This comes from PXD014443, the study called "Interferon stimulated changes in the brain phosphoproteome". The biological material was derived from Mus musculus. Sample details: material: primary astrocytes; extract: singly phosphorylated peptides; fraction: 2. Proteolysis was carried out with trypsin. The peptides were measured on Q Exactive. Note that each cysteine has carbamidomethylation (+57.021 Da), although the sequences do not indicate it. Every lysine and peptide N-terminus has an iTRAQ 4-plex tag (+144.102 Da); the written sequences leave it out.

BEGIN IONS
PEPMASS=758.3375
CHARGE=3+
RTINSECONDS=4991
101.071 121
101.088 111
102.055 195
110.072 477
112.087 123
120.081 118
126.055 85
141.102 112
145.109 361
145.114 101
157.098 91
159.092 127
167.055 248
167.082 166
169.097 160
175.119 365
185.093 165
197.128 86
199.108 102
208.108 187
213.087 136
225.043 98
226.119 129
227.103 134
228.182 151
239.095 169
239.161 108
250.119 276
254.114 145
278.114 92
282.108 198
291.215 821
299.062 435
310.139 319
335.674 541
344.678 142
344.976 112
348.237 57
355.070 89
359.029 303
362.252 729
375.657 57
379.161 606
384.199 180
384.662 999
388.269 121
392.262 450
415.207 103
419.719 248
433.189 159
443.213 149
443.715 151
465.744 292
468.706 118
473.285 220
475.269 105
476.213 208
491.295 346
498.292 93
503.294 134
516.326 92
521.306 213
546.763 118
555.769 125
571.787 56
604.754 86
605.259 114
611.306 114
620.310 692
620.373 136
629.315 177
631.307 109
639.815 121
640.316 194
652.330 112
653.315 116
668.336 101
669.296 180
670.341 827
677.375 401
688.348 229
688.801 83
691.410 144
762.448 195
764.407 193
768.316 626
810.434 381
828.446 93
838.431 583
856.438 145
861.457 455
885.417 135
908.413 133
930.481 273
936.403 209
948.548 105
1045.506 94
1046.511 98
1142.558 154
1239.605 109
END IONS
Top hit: QRS[Phospho]GDPAPPDS[Phospho]PSWEAK (prob. 99%)
Calculated monoisotopic mass: 2271.9806 Da | Precursor mass error: +4.4 ppm | Bonds covered: 9 of 16 | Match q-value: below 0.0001 | Protein match: Splicing factor, arginine/serine-rich 19 (Scaf1, Q5U4C3) | Protein positions: 508-524 | Measured neutral mass: 2271.991 Da
Annotated peaks: 291.215 [y1], 362.252 [y2], 491.295 [y3], 677.375 [y4], 764.407 [y5], 861.457 [y6], 669.296 [y10^2], 768.316 [b5], 384.662 [b5^2], 433.189 [b6^2], 936.403 [b7], 468.706 [b7^2], 473.285 [y3-H2O], 930.481 [y7-H3PO4], 465.744 [y7-H3PO4^2], 1045.506 [y8-H3PO4], 1142.558 [y9-H3PO4], 571.787 [y9-H3PO4^2], 1239.605 [y10-H3PO4], 620.310 [y10-H3PO4^2], 498.292 [b3-H3PO4], 670.341 [b5-H3PO4], 335.674 [b5-H3PO4^2], 375.657 [b5-H2O^2], 384.199 [b6-H3PO4^2], 838.431 [b7-H3PO4], 419.719 [b7-H3PO4^2], 908.413 [a7], 141.102 [internal-PA-CO], 157.098 [internal-PS-CO], 167.082 [internal-PS-H2O], 169.097 [internal-PA], 185.093 [internal-PS], 213.087 [internal-DP], 310.139 [internal-PPD], 101.071 [Imm-Q], 102.055 [Imm-E], 112.087 [Imm-R-NH3], 159.092 [Imm-W], 145.109 [whole tag], 1046.511 [y8-H3PO4 M+1]